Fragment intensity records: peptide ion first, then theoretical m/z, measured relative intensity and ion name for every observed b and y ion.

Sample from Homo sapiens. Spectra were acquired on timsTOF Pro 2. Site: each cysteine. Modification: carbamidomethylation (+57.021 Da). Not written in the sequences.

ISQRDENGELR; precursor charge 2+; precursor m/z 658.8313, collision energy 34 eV
-----
1142.54 34% b10
1029.46 100% b9
832.38 28% y7
729.35 55% b6
717.35 38% y6
600.31 31% b5
485.28 27% b4
288.20 29% y2
-----

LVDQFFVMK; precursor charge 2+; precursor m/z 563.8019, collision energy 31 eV
-----
1013.51 30% y8
914.44 60% y7
603.31 100% b5
377.22 54% y3
278.15 80% y2
-----

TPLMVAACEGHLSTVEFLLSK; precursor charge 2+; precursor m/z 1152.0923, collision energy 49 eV
-----
1619.81 25% y14
1468.69 29% b14
1330.74 60% y12
1280.61 12% b12
1273.72 13% y11
1167.53 26% b11
1136.66 32% y10
973.45 34% b9
844.41 29% b8
835.49 26% y7
736.42 89% y6
684.37 12% b7
613.34 30% b6
607.38 15% y5
542.30 73% b5
460.31 76% y4
443.23 100% b4
347.23 13% y3
-----